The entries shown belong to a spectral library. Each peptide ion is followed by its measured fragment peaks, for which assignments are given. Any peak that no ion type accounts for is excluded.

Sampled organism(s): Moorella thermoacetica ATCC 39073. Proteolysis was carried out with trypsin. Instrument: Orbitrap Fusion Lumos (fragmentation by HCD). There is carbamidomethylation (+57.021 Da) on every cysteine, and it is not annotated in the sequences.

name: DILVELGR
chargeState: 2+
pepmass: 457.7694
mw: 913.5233
mz: [158.093,175.119,201.124,229.118,232.140,342.204,345.225,474.268,573.336,686.421]
h: [6.5,25.2,100.0,35.9,5.6,13.2,16.0,51.1,64.6,84.4]
annotation: ["y1-NH3+","y1+","a2+","b2+","y2+","b3+","y3+","y4+","y5+","y6+"]
Confidence: 99%

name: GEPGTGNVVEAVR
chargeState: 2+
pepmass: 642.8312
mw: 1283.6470
mz: [127.087,155.082,159.077,175.119,187.072,256.130,257.160,274.186,313.151,345.225,427.193,463.756,474.267,492.272,526.262,540.794,549.799,573.336,672.404,769.419,786.447,826.440,843.468,926.504,944.516,983.523,984.514,1001.538,1080.576,1098.591]
h: [3.0,11.9,9.8,12.2,4.8,9.1,1.5,2.7,3.9,10.5,4.6,3.2,14.2,2.7,5.9,40.4,100.0,41.5,17.8,1.3,14.8,1.2,36.4,1.8,26.3,4.5,2.2,46.8,1.9,24.4]
annotation: ["internal PG-CO","internal PG","a2+","y1+","b2+","a3+","y2-NH3+","y2+","internal PGTG","y3+","internal PGTGN","y9-H2O++","y4+","y10-H2O++","internal PGTGNV","y11-H2O++","y11++","y5+","y6+","y7-NH3+","y7+","y8-NH3+","y8+","y9-H2O+","y9+","y10-H2O+","y10-NH3+","y10+","y11-H2O+","y11+"]
Confidence: 99%

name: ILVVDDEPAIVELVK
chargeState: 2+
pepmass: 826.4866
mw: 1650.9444
mz: [129.103,130.087,147.113,199.181,227.176,282.181,298.140,326.244,381.250,411.224,459.171,488.308,510.292,587.377,623.377,868.553,1112.622,1227.648,1326.719,1425.782]
h: [22.4,6.6,12.7,55.6,100.0,6.8,10.1,27.1,5.7,7.4,5.8,13.0,11.7,14.1,10.2,34.5,10.5,31.2,24.3,8.9]
annotation: ["y1-H2O+","y1-NH3+","y1+","a2+","b2+","internal PAI","internal EPA","b3+","internal PAIV","internal EPAI","internal VDDE","y4+","internal PAIVE","y5+","internal PAIVEL","y8+","y10+","y11+","y12+","y13+"]
Confidence: 90%

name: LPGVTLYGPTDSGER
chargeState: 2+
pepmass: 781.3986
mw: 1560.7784
mz: [136.075,155.082,175.120,183.149,211.143,215.139,254.150,268.165,339.239,355.198,367.235,440.288,448.215,450.270,468.281,631.343,715.846,724.855,761.343,818.364,981.425,1094.511,1114.578,1195.558,1294.617,1351.658,1448.702]
h: [5.9,19.6,18.1,15.0,8.7,8.7,30.9,20.8,33.9,12.5,9.1,10.9,41.0,17.4,16.9,7.7,6.1,21.7,25.9,100.0,97.2,44.1,7.0,93.0,8.0,29.7,5.3]
annotation: ["imm(Y)","internal PG","y1+","a2+","b2+","internal TL","internal PGV","b3+","a4+","internal PGVT","b4+","a5+","y4+","b5-H2O+","b5+","internal PGVTLY","y14-H2O++","y14++","y7+","y8+","y9+","y10+","b11+","y11+","y12+","y13+","y14+"]
Confidence: 99%

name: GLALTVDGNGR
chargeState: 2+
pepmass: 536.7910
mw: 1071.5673
mz: [143.118,171.113,232.141,242.150,403.206,438.272,518.231,617.299,718.348,831.432,902.470]
h: [36.5,29.2,10.8,69.5,39.5,22.7,37.9,46.9,100.0,31.7,23.8]
annotation: ["a2+","b2+","y2+","b3+","y4+","b5-H2O+","y5+","y6+","y7+","y8+","y9+"]
Confidence: 99%